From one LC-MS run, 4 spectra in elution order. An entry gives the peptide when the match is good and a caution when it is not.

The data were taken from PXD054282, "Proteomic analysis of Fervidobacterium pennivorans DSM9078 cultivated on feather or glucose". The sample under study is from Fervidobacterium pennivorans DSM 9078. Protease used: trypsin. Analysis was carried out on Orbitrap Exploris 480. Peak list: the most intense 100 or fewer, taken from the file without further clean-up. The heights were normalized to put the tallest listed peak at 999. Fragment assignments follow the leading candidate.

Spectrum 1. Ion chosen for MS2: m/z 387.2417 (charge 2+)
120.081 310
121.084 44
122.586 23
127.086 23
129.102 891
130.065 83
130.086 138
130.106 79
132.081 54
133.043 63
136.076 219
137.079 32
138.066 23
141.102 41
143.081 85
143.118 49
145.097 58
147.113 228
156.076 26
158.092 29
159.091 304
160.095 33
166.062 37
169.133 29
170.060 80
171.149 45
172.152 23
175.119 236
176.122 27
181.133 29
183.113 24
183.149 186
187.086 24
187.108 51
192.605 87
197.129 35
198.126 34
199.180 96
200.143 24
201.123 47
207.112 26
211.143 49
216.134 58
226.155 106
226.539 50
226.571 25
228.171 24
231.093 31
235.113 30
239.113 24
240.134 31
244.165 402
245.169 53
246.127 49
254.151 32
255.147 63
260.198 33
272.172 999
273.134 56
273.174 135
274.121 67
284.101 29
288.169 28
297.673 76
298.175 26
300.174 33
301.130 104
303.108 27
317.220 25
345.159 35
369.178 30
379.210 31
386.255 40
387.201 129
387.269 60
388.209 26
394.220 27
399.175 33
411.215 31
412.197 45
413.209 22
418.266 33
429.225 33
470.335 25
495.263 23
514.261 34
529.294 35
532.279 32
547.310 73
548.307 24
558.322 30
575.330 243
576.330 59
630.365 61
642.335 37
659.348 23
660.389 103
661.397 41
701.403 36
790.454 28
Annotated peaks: 129.10 -> y1-H2O | 130.09 -> y1-NH3 | 130.11 -> y1-H2O isotope | 147.11 -> y1 | 199.18 -> a2 | 201.12 -> y4-NH3(2+) | 260.20 -> y2 | 317.22 -> y3 | 418.27 -> y4 | 529.29 -> y5-H2O | 547.31 -> y5 | 548.31 -> y5 isotope | 660.39 -> y6 | 661.40 -> y6 isotope
Sequence: ILETGLK - 40%; or LLETGIK - 40%; or ILEALSK - 5%
Measured neutral mass: 772.469 Da

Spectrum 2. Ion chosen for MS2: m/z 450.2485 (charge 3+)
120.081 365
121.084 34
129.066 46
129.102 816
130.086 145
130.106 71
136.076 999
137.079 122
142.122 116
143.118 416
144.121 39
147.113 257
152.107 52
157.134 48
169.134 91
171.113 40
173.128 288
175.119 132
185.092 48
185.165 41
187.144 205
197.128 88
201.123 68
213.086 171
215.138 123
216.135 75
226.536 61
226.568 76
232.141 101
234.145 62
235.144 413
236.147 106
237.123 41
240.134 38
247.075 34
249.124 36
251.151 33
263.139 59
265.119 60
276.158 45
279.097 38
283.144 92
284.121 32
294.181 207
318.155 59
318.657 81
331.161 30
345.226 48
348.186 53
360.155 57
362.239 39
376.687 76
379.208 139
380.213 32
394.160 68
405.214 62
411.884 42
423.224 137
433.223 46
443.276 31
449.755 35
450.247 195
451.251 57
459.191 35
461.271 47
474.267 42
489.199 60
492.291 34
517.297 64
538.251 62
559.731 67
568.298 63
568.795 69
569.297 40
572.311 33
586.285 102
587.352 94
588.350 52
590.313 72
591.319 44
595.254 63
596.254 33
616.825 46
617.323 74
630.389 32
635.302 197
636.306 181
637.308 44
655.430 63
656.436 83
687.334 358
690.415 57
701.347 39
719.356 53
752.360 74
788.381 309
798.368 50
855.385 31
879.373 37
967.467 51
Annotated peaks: 129.10 -> y1-H2O | 130.09 -> y1-NH3 | 130.11 -> y1-H2O isotope | 147.11 -> y1 | 173.13 -> a2 | 201.12 -> b2 | 216.14 -> y2-H2O | 234.15 -> y2 | 331.16 -> y3-NH3 | 348.19 -> y3 | 450.25 -> prec(3+) | 461.27 -> y4 | 517.30 -> b5 | 590.31 -> y5 | 591.32 -> y5 isotope | 701.35 -> y6-H2O | 719.36 -> y6
Sequence: SLKTSLEELNSK - 90%
Chemical formula: C57H101N15O22 | Precursor error: -0.7 ppm | Matched intensity: 22% | Measured neutral mass: 1347.724 Da

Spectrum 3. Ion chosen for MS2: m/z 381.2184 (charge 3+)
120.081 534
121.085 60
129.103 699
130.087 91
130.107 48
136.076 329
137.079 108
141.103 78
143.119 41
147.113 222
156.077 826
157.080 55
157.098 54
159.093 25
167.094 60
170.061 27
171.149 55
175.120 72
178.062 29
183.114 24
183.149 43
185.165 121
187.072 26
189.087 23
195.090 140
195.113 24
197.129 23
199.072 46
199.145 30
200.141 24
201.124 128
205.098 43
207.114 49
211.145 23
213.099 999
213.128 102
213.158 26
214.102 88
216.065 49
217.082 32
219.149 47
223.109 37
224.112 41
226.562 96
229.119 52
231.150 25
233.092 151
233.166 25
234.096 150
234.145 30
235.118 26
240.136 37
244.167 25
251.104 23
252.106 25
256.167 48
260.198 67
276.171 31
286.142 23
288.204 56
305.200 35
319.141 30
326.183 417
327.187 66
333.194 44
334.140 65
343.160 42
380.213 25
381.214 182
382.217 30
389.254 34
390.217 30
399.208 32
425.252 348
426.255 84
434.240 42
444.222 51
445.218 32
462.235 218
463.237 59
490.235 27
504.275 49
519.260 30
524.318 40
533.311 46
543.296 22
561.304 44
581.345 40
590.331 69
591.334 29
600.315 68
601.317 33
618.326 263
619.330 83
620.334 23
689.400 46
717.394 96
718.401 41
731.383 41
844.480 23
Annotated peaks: 120.08 -> F immonium | 121.09 -> F immonium isotope | 129.10 -> int VG-CO | 130.11 -> int VG-CO isotope | 156.08 -> y1 | 157.08 -> y1 isotope | 157.10 -> int VG | 171.15 -> int VV-CO | 185.17 -> int VI-CO | 187.07 -> int GE | 195.09 -> y2-H2O | 199.15 -> int VV | 201.12 -> int EV-CO | 205.10 -> int FG | 213.10 -> y2 | 213.13 -> y4(2+) | 213.16 -> int VI | 214.10 -> y2 isotope | 223.11 -> b4-NH3(2+) | 229.12 -> int EV | 256.17 -> int VGV | 276.17 -> b2 | 286.14 -> int GEV | 305.20 -> a3 | 326.18 -> y3 | 327.19 -> y3 isotope | 333.19 -> b3 | 334.14 -> int FGE | 343.16 -> int GEVG | 425.25 -> y4 | 426.26 -> y4 isotope | 434.24 -> a4 | 444.22 -> b4-H2O | 462.24 -> b4 | 463.24 -> b4 isotope | 524.32 -> y5 | 533.31 -> a5 | 543.30 -> b5-H2O | 561.30 -> b5 | 581.35 -> y6 | 590.33 -> a6 | 591.33 -> a6 isotope | 600.32 -> b6-H2O | 601.32 -> b6-H2O isotope | 618.33 -> b6 | 619.33 -> b6 isotope | 620.33 -> b6 2nd isotope | 689.40 -> a7 | 717.39 -> b7 | 718.40 -> b7 isotope
Sequence: KFGEVGVVIGH - 99%
Chemical formula: C53H84N14O14 | Precursor error: +3.7 ppm | Matched intensity: 70% | Measured neutral mass: 1140.633 Da

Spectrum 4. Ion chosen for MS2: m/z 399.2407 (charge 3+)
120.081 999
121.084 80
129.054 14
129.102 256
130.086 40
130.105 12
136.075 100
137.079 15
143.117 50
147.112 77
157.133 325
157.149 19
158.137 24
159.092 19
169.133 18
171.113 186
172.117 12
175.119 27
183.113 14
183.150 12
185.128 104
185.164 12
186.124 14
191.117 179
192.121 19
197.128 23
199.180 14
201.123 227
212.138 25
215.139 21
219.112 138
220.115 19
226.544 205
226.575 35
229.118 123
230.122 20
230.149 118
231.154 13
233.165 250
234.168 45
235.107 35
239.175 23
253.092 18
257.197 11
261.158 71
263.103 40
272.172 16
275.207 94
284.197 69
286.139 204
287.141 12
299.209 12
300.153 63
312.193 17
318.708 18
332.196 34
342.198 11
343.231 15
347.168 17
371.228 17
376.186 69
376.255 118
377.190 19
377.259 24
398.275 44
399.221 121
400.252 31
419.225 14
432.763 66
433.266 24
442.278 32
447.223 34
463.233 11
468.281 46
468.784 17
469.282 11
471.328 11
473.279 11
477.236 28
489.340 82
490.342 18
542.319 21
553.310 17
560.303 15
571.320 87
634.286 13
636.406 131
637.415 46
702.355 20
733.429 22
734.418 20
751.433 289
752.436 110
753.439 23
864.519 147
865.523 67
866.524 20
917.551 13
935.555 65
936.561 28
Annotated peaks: 120.08 -> F immonium | 121.08 -> F immonium isotope | 129.10 -> y1-H2O | 130.09 -> y1-NH3 | 130.11 -> y1-H2O isotope | 136.08 -> Y immonium | 137.08 -> Y immonium isotope | 143.12 -> int LG-CO | 147.11 -> y1 | 157.13 -> int AI-CO | 158.14 -> int AI-CO isotope | 171.11 -> int LG | 172.12 -> int LG isotope | 183.11 -> int VT-H2O | 185.13 -> int AI | 191.12 -> int FA-CO | 192.12 -> int FA-CO isotope | 201.12 -> int VT | 219.11 -> int FA | 220.12 -> int FA isotope | 230.15 -> y2-H2O | 231.15 -> y2-H2O isotope | 233.17 -> a2 | 234.17 -> a2 isotope | 261.16 -> b2 | 332.20 -> b3 | 432.76 -> y8(2+) | 433.27 -> y8(2+) isotope | 468.28 -> y9(2+) | 468.78 -> y9(2+) isotope | 469.28 -> y9(2+) 2nd isotope | 733.43 -> y7-H2O | 751.43 -> y7 | 752.44 -> y7 isotope | 753.44 -> y7 2nd isotope | 864.52 -> y8 | 865.52 -> y8 isotope | 866.52 -> y8 2nd isotope | 917.55 -> y9-H2O | 935.56 -> y9 | 936.56 -> y9 isotope
Sequence: LFAIALGYVTK - 95%
Chemical formula: C59H94N12O14 | Precursor error: -0.8 ppm | Matched intensity: 65% | Measured neutral mass: 1194.700 Da